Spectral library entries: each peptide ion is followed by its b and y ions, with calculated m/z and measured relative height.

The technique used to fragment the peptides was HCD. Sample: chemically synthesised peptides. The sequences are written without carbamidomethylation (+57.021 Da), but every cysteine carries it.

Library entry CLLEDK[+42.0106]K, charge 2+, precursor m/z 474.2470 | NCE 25
147.113 <28> = y1
274.122 <34> = b2
317.218 <27> = y2
337.690 <3> = y5++
387.206 <11> = b3
432.245 <10> = y3
561.288 <27> = y4
674.372 <100> = y5
787.456 <7> = y6

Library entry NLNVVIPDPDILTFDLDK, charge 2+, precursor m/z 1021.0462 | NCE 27
228.134 <22> = b2
262.140 <1> = y2
342.177 <24> = b3
441.246 <45> = b4
490.251 <2> = y4
540.314 <42> = b5
653.398 <21> = b6
694.851 <2> = y12++
738.367 <4> = y6
751.393 <2> = y13++
851.451 <4> = y7
964.535 <4> = y8
1176.615 <24> = y10
1291.642 <3> = y11
1388.694 <100> = y12
1501.778 <26> = y13
1600.847 <19> = y14
1699.915 <2> = y15

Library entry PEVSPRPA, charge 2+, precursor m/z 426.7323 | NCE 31
187.108 <8> = y2
227.103 <53> = b2
326.171 <6> = b3
343.209 <2> = y3
413.203 <2> = b4
440.262 <32> = y4
510.256 <1> = b5
527.294 <52> = y5
626.362 <100> = y6
755.405 <81> = y7

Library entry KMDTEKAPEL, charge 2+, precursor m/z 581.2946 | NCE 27
132.102 <5> = y1
260.143 <12> = b2
261.145 <6> = y2
358.197 <100> = y3
375.170 <14> = b3
429.234 <21> = y4
451.226 <15> = b8++
451.727 <4> = y8++
476.217 <3> = b4
515.747 <81> = b9++
557.329 <12> = y5
605.260 <16> = b5
686.372 <5> = y6
733.355 <25> = b6
804.392 <80> = b7
901.445 <3> = b8
902.447 <51> = y8
1030.487 <5> = b9
1033.487 <44> = y9

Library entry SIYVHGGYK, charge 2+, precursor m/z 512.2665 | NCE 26
147.113 <3> = y1
201.123 <25> = b2
281.143 <3> = y5++
330.677 <2> = y6++
364.187 <14> = b3
367.198 <1> = y3
412.208 <47> = y7++
424.219 <12> = y4
463.255 <2> = b4
468.751 <6> = y8++
561.278 <32> = y5
600.314 <2> = b5
660.346 <28> = y6
714.357 <1> = b7
823.410 <100> = y7
877.420 <3> = b8